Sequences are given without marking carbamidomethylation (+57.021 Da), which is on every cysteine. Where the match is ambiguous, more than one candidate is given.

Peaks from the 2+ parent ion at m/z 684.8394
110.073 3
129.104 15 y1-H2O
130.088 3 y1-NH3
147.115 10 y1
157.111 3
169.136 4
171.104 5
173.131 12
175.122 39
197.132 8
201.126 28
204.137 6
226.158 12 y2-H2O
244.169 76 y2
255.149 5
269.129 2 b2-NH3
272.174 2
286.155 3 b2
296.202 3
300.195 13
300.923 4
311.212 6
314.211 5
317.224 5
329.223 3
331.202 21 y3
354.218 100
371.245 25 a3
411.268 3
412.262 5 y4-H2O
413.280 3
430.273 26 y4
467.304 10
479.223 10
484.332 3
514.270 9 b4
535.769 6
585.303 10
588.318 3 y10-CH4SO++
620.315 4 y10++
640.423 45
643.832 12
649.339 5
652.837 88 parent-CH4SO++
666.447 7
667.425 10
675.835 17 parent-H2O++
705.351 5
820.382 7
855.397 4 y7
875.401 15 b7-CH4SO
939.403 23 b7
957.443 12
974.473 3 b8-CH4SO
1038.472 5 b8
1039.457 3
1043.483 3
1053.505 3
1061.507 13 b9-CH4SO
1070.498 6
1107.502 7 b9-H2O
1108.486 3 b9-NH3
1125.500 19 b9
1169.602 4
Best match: ERLDYM[Oxidation]DVSPK, firm, 99%
Mods: oxidation on M6
Formula: C58H93N15O21S
Precursor error: +18.3 ppm
Intensity explained: 50%
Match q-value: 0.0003
Protein: DNA-directed RNA polymerase subunit beta (rpoB, A0A1D2JV75)
Position in protein: 604-614
Measured neutral mass: 1367.664 Da
Residues whose order the peaks leave open: L3-D4, Y5-D7

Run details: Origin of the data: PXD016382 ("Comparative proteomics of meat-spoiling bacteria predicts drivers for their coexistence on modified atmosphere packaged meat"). Recorded for this sample: material: bacterial cells; medium: meat simulation medium; time: exponential growth phase. Protease used: trypsin. Peptides were fragmented with HCD and the spectra were recorded on Q Exactive HF-X.